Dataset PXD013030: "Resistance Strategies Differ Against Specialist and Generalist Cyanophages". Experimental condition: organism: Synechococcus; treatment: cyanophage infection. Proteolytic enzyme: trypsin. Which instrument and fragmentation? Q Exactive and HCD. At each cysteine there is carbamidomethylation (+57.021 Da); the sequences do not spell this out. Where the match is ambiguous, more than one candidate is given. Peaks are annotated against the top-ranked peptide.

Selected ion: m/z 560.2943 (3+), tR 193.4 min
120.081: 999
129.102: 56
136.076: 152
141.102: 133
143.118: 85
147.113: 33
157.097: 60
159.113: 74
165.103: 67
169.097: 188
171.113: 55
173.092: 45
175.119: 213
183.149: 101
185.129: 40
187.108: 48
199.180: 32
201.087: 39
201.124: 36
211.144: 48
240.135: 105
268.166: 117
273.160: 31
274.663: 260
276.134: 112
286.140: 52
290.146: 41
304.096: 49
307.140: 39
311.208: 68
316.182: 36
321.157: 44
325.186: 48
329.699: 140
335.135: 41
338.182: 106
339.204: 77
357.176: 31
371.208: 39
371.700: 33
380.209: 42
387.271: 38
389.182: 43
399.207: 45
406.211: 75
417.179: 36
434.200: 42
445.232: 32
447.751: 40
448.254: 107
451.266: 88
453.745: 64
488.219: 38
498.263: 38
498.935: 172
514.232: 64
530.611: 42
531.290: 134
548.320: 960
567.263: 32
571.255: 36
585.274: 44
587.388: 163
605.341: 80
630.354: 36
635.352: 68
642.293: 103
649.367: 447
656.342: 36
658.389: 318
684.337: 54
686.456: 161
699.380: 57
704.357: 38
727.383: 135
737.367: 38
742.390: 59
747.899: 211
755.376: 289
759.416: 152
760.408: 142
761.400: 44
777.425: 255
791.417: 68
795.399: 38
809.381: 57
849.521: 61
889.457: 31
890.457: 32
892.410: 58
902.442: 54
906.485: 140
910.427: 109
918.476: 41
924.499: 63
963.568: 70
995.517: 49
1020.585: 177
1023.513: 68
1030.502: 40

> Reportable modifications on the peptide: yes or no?
None.

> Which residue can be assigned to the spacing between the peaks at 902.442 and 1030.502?
The spacing of 128.060 matches glutamine (Q), whose residue mass is 128.059.

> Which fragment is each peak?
{"120.08": "immonium F", "136.08": "immonium Y", "141.10": "a2+", "143.12": "internal-AV-CO", "169.10": "b2+", "171.11": "internal-AV", "175.12": "y1+", "183.15": "internal-PI-CO", "211.14": "internal-PI", "240.14": "b3+", "268.17": "internal-PAV", "274.66": "y4++", "276.13": "internal-FQ", "286.14": "internal-DGL", "304.10": "internal-MDG", "311.21": "a4+", "316.18": "y5-H2O++", "321.16": "y2-NH3+", "325.19": "y5++", "338.18": "y2+", "339.20": "b4+", "380.21": "y6-H2O++", "399.21": "internal-PAVM", "417.18": "internal-AVMD", "451.27": "y3+", "453.75": "y7-H2O++", "514.23": "internal-PAVMD", "531.29": "y4-NH3+", "548.32": "y4+", "567.26": "b6-H2O+", "571.26": "internal-PAVMDG", "585.27": "b6+", "642.29": "b7+", "649.37": "y5+", "727.38": "a8+", "737.37": "b8-H2O+", "755.38": "b8+", "759.42": "y6-H2O+", "777.43": "y6+", "902.44": "b9+", "906.49": "y7-H2O+", "924.50": "y7+", "1030.50": "b10+"}

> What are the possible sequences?
APAVMDGLFQTPIYR (prob. 99%)

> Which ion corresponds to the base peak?
It is immonium F at m/z 120.081: the immonium ion of phenylalanine.